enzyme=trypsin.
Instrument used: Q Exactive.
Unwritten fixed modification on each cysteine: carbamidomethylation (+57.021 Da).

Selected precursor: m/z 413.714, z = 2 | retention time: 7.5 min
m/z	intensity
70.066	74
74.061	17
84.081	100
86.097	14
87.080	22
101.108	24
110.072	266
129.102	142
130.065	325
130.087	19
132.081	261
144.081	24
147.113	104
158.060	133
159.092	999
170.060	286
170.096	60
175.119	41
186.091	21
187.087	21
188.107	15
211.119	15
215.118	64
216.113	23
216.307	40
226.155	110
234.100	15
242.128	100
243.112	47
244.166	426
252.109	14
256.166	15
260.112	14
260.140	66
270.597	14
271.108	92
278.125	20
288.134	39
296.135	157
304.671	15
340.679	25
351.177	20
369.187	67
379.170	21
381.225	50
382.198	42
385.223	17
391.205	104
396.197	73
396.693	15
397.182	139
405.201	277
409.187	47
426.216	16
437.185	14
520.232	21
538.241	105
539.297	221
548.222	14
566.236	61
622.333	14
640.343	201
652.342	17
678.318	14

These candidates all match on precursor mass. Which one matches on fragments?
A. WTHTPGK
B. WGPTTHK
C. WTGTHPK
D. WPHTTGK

Choice C, WTGTHPK.

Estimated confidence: 0.99
Peak labels:
70.066 → immonium P
74.061 → immonium T
84.081 → immonium K-NH3
101.108 → immonium K
110.072 → immonium H
129.102 → y1-H2O
130.087 → y1-NH3
147.113 → y1
159.092 → immonium W
226.155 → y2-H2O
244.166 → y2
260.140 → a2
278.125 → int(GTH-H2O)
288.134 → b2
296.135 → int(GTH)
381.225 → y3
397.182 → int(TGTH)
405.201 → prec-NH3++
539.297 → y5
622.333 → y6-H2O
640.343 → y6